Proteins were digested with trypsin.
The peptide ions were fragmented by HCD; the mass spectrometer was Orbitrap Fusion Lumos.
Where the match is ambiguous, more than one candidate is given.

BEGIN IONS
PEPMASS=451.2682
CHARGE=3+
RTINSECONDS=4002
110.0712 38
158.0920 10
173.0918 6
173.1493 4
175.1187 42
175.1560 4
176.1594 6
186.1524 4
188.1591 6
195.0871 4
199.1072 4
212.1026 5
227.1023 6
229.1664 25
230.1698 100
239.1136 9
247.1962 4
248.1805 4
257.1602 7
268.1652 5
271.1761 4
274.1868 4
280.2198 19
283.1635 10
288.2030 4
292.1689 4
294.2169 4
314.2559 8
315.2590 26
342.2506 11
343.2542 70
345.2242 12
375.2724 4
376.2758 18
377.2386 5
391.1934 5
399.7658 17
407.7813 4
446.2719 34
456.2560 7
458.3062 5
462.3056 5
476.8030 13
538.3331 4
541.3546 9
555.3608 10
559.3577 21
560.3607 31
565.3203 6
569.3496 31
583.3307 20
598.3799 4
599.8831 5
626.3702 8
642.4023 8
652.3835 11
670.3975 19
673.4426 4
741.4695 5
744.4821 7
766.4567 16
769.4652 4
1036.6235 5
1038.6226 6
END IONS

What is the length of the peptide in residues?
Number of residues: 10.

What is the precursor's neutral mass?
1350.783 Da. Working: subtract the proton mass 1.00728 from the m/z, then multiply by 3.

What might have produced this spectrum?
[TMT6plex]-LPETVHTAVR
Estimated probability: 0.99
Also possible: none found

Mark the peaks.
- y1, 175.1187
- y2, 274.1868
- y3, 345.2242
- y4, 446.2719
- y5, 583.3307
- y5 2+, 292.1689
- b1, 343.2542
- b3, 569.3496
- b4, 670.3975
- b5, 769.4652
- y1-NH3, 158.0920
- y2-NH3, 257.1602
- y5-H2O, 565.3203
- y5-H2O 2+, 283.1635
- b4-H2O, 652.3835
- a1, 315.2590
- a3, 541.3546
- a4, 642.4023
- a5, 741.4695
- TA internal, 173.0918
- PE-CO internal, 199.1072
- PE internal, 227.1023
- HT internal, 239.1136
- immonium H, 110.0712
- whole tag, 230.1698